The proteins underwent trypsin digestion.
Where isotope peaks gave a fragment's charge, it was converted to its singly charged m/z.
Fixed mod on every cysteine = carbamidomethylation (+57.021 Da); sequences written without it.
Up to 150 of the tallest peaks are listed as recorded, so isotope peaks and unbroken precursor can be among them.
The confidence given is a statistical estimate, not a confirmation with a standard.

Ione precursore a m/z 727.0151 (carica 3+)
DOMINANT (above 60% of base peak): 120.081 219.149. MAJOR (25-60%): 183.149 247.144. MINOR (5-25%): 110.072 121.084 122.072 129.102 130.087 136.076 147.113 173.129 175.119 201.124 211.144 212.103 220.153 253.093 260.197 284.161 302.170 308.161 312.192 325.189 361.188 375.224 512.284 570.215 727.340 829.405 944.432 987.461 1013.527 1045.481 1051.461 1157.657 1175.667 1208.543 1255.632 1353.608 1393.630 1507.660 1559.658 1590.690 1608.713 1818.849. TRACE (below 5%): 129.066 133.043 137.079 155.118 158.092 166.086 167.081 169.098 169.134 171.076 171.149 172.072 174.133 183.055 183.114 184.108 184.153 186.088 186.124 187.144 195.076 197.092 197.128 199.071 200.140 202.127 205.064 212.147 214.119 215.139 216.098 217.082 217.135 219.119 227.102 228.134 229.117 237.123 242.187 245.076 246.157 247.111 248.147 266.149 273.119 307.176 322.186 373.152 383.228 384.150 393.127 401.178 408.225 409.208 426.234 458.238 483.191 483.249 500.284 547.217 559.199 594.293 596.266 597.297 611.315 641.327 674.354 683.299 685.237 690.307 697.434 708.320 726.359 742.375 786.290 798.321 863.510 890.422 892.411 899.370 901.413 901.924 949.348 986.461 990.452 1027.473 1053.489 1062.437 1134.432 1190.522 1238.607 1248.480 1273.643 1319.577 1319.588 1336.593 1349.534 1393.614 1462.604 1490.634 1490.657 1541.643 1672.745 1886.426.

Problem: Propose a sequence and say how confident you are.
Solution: FVNPITNGQYTDSTEHDIK (0.99)

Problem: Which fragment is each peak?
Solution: 120.081 immonium F; 219.149 a2; 247.144 b2; 183.149 int. PI-CO; 136.076 immonium Y; 1045.481 y9; 260.197 y2; 1208.543 y10; 829.405 y7; 147.113 y1; 1608.713 y14; 325.189 int. NPI; 944.432 y8; 129.102 y1-H2O; 211.144 int. PI; 512.284 y4; 361.188 b3; 220.153 a2 M+1; 201.124 int. DI-CO; 121.084 immonium F M+1; 1507.660 y13; 1590.690 y14-H2O; 110.072 immonium H; 312.192 int. PIT; 130.087 y1-NH3; 212.103 int. NP; 1393.630 y12; 1818.849 y16; 253.093 int. HD; 375.224 y3; 214.119 int. VN; 216.098 int. TN; 742.375 y6; 1190.522 y10-H2O; 248.147 b2 M+1; 641.327 y5; 215.139 int. IT; 426.234 int. NPIT; 186.088 int. GQ; 273.119 int. TNG; 197.128 int. IT-H2O; 184.108 int. NP-CO; 611.315 int. PITNGQ; 184.153 int. PI-CO M+1; 187.144 int. IT-CO; 401.178 int. TNGQ; 901.413 y16-NH3^2+; 1490.634 y13-NH3; 229.117 int. DI; 217.082 int. TD; 1319.577 y11-NH3; 172.072 int. NG; 1027.473 y9-H2O; 242.187 y2-H2O; 158.092 int. GQ-CO; 596.266 y10-NH3^2+; 137.079 immonium Y M+1; 199.071 int. TD-H2O; 458.238 b4; 1336.593 y11; 212.147 int. PI M+1; 202.127 int. DI-CO M+1; 186.124 int. VN-CO

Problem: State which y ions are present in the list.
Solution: y1, y2, y3, y4, y5, y6, y7, y8, y9, y10, y11, y12, y13, y14 and y16.

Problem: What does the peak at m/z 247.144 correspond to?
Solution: The peak at m/z 247.144 belongs to b2, i.e. the first 2 residues (FV), charge 1+.